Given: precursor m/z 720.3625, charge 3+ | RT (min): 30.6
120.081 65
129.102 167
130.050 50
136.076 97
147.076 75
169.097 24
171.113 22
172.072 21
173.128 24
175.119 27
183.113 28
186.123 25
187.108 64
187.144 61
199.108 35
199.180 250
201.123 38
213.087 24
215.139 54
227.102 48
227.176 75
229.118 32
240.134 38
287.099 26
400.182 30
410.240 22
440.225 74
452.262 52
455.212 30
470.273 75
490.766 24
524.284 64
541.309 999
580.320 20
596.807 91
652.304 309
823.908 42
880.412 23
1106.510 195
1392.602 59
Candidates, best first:
#1 LLGNDPELDPNREPEPPTR (strong, 85%)
#2 something unlisted (very weak, 15%)
Chemical formula: C92H147N27O33 | Mass error: +0.1 ppm | Bonds covered: 5 of 18 | Order taken from the database: G3-D5, P6-D9, P10-E15, P16-T18
Peaks accounted for: {"199.180": "a2", "596.807": "y10²⁺", "227.176": "b2", "470.273": "y4", "452.262": "y4-H2O", "823.908": "y14²⁺", "175.119": "y1"}

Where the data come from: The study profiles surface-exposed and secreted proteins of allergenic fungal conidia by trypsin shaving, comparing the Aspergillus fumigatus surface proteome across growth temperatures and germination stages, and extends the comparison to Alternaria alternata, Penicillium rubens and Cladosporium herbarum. Live conidia washed in ammonium bicarbonate, shaved with trypsin for 5 min, filtered and dried; secreted proteins purified by C4 SPE and digested. Nano-RSLC C18 reversed-phase, Q Exactive Plus/HF, positive mode, Top10 DDA with HCD. Enzymatic digestion was performed using trypsin.